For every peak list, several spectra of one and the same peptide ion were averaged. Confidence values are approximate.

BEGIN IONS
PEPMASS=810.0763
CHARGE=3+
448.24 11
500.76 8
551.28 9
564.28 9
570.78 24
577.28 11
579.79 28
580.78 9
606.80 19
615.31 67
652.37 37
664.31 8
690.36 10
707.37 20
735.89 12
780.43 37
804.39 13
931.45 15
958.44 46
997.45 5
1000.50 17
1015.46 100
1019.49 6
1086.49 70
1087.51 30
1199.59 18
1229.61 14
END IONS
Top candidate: NGKPAAIQYGTGAIAGFFSEDSVK, 0.99
Formula: C109H166N28O35 | Calculated monoisotopic mass: 2427.2070 Da | Share of listed intensity explained: 92% | Bond coverage: 12 of 23 | Order not shown by the fragments: N1-I7, Y9-G10, D21-K24
What each peak is: 448.24 (y4), 577.28 (y5), 664.31 (y6), 958.44 (y8), 1015.46 (y9), 1086.49 (y10), 1199.59 (y11), 652.37 (b7), 780.43 (b8), 1000.50 (b10), 500.76 (b10++), 551.28 (b11++), 579.79 (b12++), 1229.61 (b13), 615.31 (b13++), 707.37 (b15++), 735.89 (b16++), 997.45 (y9-H2O), 570.78 (b12-H2O++), 606.80 (b13-NH3++), 804.39 (precursor-NH3+++), 1087.51 (y10 13C)

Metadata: The biological source of the sample is Zea mays. Ions fragmented via CID.